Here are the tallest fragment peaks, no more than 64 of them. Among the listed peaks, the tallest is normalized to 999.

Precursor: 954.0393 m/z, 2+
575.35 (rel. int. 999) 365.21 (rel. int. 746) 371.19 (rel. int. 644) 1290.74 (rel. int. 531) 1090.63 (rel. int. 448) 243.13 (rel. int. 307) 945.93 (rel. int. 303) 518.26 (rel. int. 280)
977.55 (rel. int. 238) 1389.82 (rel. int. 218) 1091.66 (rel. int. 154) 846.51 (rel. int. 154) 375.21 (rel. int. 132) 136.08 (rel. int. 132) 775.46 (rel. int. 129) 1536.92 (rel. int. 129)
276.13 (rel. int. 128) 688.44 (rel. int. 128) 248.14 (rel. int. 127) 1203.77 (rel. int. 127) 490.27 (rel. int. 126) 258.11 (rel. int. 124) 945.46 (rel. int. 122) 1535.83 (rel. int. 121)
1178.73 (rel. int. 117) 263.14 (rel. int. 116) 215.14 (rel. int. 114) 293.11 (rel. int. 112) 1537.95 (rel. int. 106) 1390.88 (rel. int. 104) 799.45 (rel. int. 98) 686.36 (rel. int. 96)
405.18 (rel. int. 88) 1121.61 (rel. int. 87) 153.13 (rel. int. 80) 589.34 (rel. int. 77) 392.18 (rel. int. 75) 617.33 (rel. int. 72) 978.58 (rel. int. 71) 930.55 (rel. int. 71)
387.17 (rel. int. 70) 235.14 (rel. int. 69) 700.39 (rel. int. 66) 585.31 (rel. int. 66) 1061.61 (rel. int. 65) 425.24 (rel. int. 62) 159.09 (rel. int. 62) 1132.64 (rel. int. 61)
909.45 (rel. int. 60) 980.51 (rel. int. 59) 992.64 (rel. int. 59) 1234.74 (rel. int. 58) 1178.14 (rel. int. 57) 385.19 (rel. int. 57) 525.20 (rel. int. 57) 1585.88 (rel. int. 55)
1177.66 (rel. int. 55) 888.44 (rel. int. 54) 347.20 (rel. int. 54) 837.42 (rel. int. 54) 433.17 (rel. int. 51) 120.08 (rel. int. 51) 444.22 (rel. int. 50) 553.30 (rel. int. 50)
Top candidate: LEQFVSILMASIPLPDK(+6) (0.99)
Calculated monoisotopic mass: 1906.0581 Da; Matched intensity: 67%; Cleavages seen: 12 of 16; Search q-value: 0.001; Protein match: Purine nucleoside phosphorylase (PNP, P00491); Protein's organism: Homo sapiens; Measured neutral mass: 1906.064 Da; Order not fixed by the main ion series: L1-E2, S6-I7, P13-L14, P15-D16
Ion assignments: 153.13 [y1+], 365.21 [y3+], 575.35 [y5+], 688.44 [y6+], 775.46 [y7+], 846.51 [y8+], 977.55 [y9+], 1090.63 [y10+], 1290.74 [y12+], 1389.82 [y13+], 243.13 [b2+], 371.19 [b3+], 518.26 [b4+], 617.33 [b5+], 930.55 [b8+], 347.20 [y3-H2O+], 686.36 [b6-H2O+], 799.45 [b7-H2O+], 215.14 [a2+], 490.27 [a4+], 589.34 [a5+], 248.14 [internal-QF-CO], 258.11 [internal-EQ], 276.13 [internal-QF], 375.21 [internal-QFV], 387.17 [internal-EQF-H2O], 405.18 [internal-EQF], 120.08 [immonium F]

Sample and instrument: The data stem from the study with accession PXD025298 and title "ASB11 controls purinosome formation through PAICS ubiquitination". The sample was taken from Homo sapiens. Sample details: material: kidney cells; treatment: proteasome inhibitor MG132; dose: 1 mM; time: 16 hours; medium: SILAC DMEM with 10% dialyzed fetal bovine serum; extract: K-ε-GG ubiquitin remnant peptide enrichment; method: SILAC (heavy Arg10/Lys6 vs light), Orbitrap Elite; silac mix: ASB11 overexpression (heavy) vs empty vector (light). Proteins were subjected to digestion with trypsin. Fragmented using HCD.